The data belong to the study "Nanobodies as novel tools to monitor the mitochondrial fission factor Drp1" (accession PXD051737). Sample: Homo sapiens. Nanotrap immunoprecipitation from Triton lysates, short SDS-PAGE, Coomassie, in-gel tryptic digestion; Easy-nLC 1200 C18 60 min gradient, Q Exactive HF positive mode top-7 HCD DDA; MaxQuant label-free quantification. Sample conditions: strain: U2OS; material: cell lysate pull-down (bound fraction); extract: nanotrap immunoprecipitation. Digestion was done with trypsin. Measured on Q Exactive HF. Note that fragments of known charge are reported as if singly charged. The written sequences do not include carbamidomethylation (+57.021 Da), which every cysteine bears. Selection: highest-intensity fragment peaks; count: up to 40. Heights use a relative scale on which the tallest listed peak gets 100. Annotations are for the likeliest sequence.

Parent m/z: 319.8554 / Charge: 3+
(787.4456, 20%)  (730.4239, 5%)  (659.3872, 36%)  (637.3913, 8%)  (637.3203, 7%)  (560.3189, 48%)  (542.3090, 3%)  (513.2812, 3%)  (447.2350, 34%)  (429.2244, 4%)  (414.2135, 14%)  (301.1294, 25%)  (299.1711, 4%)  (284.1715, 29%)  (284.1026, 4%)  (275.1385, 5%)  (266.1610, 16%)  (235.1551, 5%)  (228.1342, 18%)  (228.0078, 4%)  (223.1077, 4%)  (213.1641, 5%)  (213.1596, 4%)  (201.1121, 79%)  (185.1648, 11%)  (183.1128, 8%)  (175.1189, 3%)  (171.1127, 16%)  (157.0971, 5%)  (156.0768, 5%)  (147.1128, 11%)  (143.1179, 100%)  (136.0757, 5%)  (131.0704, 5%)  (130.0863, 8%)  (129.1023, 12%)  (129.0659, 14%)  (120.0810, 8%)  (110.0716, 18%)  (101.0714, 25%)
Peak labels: 143.1179 a2, 560.3189 y4, 659.3872 y5, 447.2350 y3, 284.1715 y2, 101.0714 int GA-CO, 301.1294 int YH, 787.4456 y7, 228.1342 b3, 110.0716 immonium H, 171.1127 b2, 266.1610 y2-H2O, 129.0659 int GA, 414.2135 int IYH, 129.1023 y1-H2O, 185.1648 int VI-CO, 147.1128 y1, 130.0863 y1-NH3, 730.4239 y6, 157.0971 int VG, 136.0757 immonium Y, 299.1711 b4, 213.1596 int VI, 429.2244 y3-H2O, 542.3090 y4-H2O, 513.2812 int VIYH
Likeliest peptide: AVGAVIYHK (99%)
Mods: none | Theoretical neutral mass: 956.5444 Da | Precursor error: +0.0 ppm | Matched intensity: 77% | Bonds covered: 7 of 8 | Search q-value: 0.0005 | Protein: LanC-like protein 2 (LANCL2, Q9NS86) | Organism: Homo sapiens | Neutral mass: 956.544 Da | Specificity: one end was not made by the enzyme